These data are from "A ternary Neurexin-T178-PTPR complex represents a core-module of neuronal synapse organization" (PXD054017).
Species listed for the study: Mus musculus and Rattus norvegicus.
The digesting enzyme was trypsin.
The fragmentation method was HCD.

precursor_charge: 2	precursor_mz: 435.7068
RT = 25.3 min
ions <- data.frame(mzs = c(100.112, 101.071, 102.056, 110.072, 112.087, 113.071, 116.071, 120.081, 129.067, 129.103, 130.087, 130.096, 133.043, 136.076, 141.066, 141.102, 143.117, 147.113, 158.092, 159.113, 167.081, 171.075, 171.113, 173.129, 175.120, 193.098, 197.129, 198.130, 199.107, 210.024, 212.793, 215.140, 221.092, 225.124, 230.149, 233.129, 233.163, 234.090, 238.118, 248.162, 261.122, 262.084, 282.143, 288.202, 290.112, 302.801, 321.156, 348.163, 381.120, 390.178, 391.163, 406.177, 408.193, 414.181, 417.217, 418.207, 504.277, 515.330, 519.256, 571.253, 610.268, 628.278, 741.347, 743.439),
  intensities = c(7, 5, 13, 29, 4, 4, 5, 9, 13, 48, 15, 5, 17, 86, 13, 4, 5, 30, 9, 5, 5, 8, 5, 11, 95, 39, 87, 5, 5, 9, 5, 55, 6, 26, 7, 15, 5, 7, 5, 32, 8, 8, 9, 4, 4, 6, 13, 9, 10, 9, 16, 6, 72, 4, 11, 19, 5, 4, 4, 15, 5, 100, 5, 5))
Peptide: ELGYC(+57.02)TK
Match confidence: confident, 99%
Modified residues: carbamidomethylation on C5
Formula: C37H59N9O13S
Precursor mass error: +4.3 ppm
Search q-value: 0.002
Order taken from the database: E1-L2
Peaks accounted for:
147.113: y1
248.162: y2
408.193: y3
571.253: y4
628.278: y5
129.103: y1-H2O
130.087: y1-NH3
230.149: y2-H2O
390.178: y3-H2O
391.163: y3-NH3
610.268: y5-H2O
225.124: b2-H2O
282.143: b3-H2O
102.056: a1
215.140: a2
143.117: int LG-CO
171.113: int LG
193.098: int GY-CO
221.092: int GY
234.090: int C(+57.02)T-CO
262.084: int C(+57.02)T
133.043: immonium C(cam)
136.076: immonium Y